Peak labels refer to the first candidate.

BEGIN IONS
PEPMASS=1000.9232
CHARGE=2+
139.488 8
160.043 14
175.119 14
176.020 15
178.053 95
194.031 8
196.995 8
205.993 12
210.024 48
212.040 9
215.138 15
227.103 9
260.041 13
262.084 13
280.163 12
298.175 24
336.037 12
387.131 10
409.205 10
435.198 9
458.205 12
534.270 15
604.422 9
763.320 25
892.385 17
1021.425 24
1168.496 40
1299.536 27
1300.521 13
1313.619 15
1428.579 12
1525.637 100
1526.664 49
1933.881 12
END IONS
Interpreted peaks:
| m/z | ion |
|---|---|
| 175.119 | y1 +R |
| 435.198 | y3 +ME |
| 534.270 | y4 +V |
| 892.385 | y7 +DQD |
| 1021.425 | y8 +E |
| 1168.496 | y9 +F |
| 1299.536 | y10 +M |
| 1428.579 | y11 +E |
| 1525.637 | y12 +P |
| 763.320 | y12++ |
| 215.138 | b2 +LT |
| 298.175 | b3-H2O |
| 458.205 | b4-H2O |
| 227.103 | int(PE) |
| 262.084 | int(TC[+57.0215]) |
| 387.131 | int(C[+57.0215]PE) |
Suggested sequence: LTTC[+57.0215]PEMFEDQDVMER
Assignment confidence: near certain, 99%
Bond coverage: 10 of 15 | Residues the ladder does not order: L1-T2, T3-C4, D10-D12, M14-E15

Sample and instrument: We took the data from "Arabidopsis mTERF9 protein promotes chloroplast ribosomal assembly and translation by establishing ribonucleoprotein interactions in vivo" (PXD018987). Sample source (organism): Arabidopsis thaliana. enzyme=trypsin. The instrument in this experiment was Q Exactive.